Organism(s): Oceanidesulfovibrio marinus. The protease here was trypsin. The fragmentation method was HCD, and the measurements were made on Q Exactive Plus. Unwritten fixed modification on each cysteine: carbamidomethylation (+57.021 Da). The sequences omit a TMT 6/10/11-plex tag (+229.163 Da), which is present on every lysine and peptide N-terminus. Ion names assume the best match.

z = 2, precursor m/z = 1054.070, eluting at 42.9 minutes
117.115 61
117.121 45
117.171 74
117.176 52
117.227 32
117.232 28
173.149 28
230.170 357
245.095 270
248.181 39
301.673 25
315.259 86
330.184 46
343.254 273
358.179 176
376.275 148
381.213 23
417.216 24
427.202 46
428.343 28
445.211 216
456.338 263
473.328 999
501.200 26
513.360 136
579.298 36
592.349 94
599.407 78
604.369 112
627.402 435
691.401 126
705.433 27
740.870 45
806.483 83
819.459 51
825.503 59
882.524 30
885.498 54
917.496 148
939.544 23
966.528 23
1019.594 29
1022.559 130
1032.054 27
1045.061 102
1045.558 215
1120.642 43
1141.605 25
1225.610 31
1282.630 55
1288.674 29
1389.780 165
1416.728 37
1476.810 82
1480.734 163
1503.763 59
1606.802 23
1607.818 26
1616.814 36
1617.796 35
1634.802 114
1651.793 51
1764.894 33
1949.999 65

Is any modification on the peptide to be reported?
None.

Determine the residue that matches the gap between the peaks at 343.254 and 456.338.
Measured gap 113.084 versus residue mass 113.084: a match to leucine or isoleucine (L/I).

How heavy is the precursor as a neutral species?
2106.125 Da, the result of (m/z minus 1.00728) times 2.

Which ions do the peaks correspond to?
376.275 -> y1 +K, 473.328 -> y2 +P, 604.369 -> y3 +M, 691.401 -> y4 +S, 819.459 -> y5 +Q, 966.528 -> y6 +F, 1225.610 -> y9 +GDS, 1282.630 -> y10 +G, 1480.734 -> y12 +PT, 740.870 -> y12++, 1651.793 -> y14 +GN, 343.254 -> b1 +L, 456.338 -> b2 +L, 513.360 -> b3 +G, 627.402 -> b4 +N, 825.503 -> b6 +PT, 882.524 -> b7 +G, 939.544 -> b8 +G, 1141.605 -> b10 +DS, 1288.674 -> b11 +F, 1416.728 -> b12 +Q, 1503.763 -> b13 +S, 1634.802 -> b14 +M, 315.259 -> a1, 428.343 -> a2, 599.407 -> a4, 1606.802 -> a14, 1045.061 -> prec-H2O++, 1045.558 -> prec-NH3++, 230.170 -> cleaved tag, 1607.818 -> a14 isotope

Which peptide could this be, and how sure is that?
{"LLGNPTGGDSFQSMPK": "confident"}